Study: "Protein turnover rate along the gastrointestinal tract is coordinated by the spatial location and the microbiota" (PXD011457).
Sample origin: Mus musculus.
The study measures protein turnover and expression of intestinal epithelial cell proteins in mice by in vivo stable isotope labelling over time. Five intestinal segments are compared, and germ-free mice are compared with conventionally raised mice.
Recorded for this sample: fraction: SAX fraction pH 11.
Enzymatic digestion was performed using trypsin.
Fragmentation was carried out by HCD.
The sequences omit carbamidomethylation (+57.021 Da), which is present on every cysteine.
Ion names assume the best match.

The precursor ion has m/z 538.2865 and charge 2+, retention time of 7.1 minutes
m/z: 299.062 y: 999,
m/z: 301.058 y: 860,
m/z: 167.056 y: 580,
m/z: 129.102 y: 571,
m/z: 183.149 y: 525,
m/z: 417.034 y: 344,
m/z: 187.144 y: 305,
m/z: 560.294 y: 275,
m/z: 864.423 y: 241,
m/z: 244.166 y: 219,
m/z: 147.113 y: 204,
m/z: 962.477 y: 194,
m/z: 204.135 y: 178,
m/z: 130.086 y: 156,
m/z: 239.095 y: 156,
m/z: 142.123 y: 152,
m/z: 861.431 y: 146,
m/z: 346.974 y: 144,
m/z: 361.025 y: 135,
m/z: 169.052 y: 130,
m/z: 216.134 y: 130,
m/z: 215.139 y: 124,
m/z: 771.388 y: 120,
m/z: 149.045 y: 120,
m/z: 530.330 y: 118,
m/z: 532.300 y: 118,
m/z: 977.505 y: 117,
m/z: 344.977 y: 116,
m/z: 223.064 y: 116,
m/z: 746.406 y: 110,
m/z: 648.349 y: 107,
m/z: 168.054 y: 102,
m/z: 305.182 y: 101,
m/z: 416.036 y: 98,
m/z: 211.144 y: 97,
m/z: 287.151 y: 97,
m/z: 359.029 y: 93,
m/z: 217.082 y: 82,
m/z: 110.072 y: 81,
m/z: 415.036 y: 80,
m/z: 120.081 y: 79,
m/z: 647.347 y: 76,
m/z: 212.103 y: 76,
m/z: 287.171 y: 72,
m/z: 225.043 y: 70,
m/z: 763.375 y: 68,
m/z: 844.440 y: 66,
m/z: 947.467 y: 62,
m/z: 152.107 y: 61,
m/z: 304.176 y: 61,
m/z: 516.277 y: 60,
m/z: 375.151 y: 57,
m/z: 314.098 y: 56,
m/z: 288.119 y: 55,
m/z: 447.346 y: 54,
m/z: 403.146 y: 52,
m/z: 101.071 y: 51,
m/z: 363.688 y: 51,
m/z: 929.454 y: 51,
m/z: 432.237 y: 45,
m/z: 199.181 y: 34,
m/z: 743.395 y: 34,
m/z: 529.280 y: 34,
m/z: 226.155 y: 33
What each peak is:
147.113 → y1 +K
204.135 → y2 +G
305.182 → y3 +T
516.277 → y5 +PN
304.176 → b2 +FR
432.237 → b3 +Q
560.294 → b4 +Q
771.388 → b6 +PN
929.454 → b8 +TG
129.102 → y1-H2O
130.086 → y1-NH3
287.171 → y3-H2O
287.151 → b2-NH3
532.300 → a4
743.395 → a6
529.280 → parent-H2O^2
101.071 → imm Q
120.081 → imm F
Possible identities:
1. FRQQPNTGK (prob. 99%)
Molecular formula: C46H74N16O14
Share of listed intensity explained: 23%
Bonds covered: 6 of 8
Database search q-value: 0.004
Protein's organism: Mus musculus